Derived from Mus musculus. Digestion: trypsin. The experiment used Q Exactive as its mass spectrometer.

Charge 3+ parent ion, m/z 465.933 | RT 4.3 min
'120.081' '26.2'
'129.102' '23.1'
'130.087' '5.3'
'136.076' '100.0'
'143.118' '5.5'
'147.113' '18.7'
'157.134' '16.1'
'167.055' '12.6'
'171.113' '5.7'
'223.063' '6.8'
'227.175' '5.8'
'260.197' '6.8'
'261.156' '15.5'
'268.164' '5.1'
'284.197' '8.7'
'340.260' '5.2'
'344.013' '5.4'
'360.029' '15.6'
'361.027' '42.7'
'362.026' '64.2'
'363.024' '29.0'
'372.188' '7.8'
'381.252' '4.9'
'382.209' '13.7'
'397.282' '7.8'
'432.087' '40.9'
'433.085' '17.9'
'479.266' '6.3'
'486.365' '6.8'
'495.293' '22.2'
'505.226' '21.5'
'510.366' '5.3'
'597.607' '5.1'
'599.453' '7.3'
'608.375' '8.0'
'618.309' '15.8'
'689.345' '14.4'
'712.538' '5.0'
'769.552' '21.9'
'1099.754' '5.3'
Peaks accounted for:
- y1-18, 129.102
- y1-17, 130.087
- y1, 147.113
- y2, 261.156
- internal PLG, 268.164
- internal LGL, 284.197
- y3-18, 372.188
- internal PLGL, 381.252
- b4, 382.209
- internal LGLI, 397.282
- b5, 495.293
- y4, 505.226
- b6, 608.375
- y5, 618.309
- y6, 689.345
Best candidate: NPLGLIVALDENK (99%)
PTMs: none | Formula: C62H106N16O20 | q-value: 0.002 | Protein match: Sucrase-isomaltase, intestinal (Mgam, A0A571BF69) | Species: Mus musculus | Precursor neutral mass: 1394.777 Da